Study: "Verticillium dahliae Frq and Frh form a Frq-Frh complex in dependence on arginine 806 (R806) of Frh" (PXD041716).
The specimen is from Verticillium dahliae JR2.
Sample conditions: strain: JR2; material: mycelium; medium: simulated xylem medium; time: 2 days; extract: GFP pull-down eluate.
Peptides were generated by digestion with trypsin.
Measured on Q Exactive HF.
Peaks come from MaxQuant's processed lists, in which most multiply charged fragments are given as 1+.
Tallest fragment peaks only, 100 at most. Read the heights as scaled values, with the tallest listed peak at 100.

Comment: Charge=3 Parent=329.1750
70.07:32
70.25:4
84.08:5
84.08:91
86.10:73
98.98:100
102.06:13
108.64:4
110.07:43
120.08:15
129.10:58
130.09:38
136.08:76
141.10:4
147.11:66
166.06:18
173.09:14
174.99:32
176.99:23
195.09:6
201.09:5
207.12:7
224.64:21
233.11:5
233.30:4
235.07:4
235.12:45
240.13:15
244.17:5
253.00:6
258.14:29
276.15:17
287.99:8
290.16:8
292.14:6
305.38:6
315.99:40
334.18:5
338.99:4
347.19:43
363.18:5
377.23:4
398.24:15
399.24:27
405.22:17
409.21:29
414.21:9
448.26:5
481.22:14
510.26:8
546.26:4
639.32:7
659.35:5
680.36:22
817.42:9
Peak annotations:
  147.11 y1+
  276.15 y2+
  347.19 y3+
  510.26 y4+
  680.36 y6+
  817.42 y7+
  409.21 y7++
  363.18 b4+
  639.32 b6+
  129.10 y1-H2O+
  130.09 y1-NH3+
  258.14 y2-H2O+
  141.10 a2+
  173.09 AE-CO internal
  195.09 HG internal
  201.09 AE internal
  207.12 PH-CO internal
  235.12 PH internal
  292.14 PHG internal
  334.18 GLY internal
  405.22 PHGL internal
  70.07 Imm-P
  84.08 Imm-K-NH3
  86.10 Imm-L/I
  102.06 Imm-E
  110.07 Imm-H
  136.08 Imm-Y
Candidate sequences:
- APHGLYAEK, 99%
Formula: C45H68N12O13
Precursor mass error: +0.3 ppm
Backbone bonds with an ion: 7 of 8
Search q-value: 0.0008